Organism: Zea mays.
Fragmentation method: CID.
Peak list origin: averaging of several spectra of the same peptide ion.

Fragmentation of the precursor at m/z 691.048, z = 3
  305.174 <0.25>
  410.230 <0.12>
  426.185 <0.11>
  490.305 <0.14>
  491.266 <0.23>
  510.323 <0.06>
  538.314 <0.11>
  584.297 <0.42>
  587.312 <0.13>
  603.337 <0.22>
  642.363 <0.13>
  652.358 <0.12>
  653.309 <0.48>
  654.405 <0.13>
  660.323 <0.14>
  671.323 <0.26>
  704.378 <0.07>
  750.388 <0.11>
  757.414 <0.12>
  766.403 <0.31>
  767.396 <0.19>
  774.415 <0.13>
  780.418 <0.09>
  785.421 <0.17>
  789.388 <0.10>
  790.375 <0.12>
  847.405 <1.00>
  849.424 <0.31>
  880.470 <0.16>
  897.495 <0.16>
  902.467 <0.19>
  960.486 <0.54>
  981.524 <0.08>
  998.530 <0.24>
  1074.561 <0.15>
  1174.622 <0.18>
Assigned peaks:
mz,ion
305.174,y3 +SAK
603.337,y6 +NIA
847.405,y8 +DE
960.486,y9 +L
1174.622,y11 +TL
584.297,b5
671.323,b6 +S
897.495,b8 +IL
998.530,b9 +T
653.309,b6-H2O
766.403,b7-H2O
767.396,b7-NH3
880.470,b8-NH3
981.524,b9-NH3
Candidate sequences:
1) NELNISILTLLDENIASAK, 90%
Molecular formula: C90H155N23O32
Calculated monoisotopic mass: 2070.1208 Da
Explained intensity: 60%
Residues the ladder does not order: N1-I5, D12-E13, N14-A16, S17-K19